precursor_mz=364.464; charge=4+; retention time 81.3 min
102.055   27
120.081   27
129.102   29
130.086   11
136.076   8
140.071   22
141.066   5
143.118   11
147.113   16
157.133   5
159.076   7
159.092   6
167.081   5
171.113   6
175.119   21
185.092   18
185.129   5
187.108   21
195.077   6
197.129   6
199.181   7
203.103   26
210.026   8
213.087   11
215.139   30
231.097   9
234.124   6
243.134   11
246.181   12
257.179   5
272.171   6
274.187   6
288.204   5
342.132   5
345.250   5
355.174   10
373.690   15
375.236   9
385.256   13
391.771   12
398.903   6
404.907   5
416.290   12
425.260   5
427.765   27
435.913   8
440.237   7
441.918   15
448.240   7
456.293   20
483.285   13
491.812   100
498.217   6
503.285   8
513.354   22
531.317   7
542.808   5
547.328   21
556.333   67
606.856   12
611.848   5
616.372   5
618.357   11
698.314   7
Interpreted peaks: 147.113 = y1, 513.354 = y4, 257.179 = y4^2, 391.771 = y6^2, 456.293 = y7^2, 491.812 = y8^2, 556.333 = y9^2, 606.856 = y10^2, 404.907 = y10^3, 243.134 = b2, 129.102 = y1-H2O, 130.086 = y1-NH3, 547.328 = y9-H2O^2, 215.139 = a2, 102.055 = Imm-E
Suggested sequence: LETEAERLPLRK (prob. 99%)
Modified residues: none
Molecular formula: C63H111N19O20
Theoretical neutral mass: 1453.8253 Da
Intensity explained: 44%
Bond coverage: 7 of 11
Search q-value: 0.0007
Measured neutral mass: 1453.827 Da
Residues the ladder does not order: L1-E2, R7-L8, P9-R11

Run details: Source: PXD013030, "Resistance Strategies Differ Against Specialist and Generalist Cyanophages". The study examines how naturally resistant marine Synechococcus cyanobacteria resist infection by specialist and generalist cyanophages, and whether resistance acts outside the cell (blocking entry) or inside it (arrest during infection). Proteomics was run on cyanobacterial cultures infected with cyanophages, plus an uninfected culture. Sample conditions: organism: Synechococcus; treatment: cyanophage infection. Digest: trypsin. Which instrument and fragmentation? Q Exactive and HCD.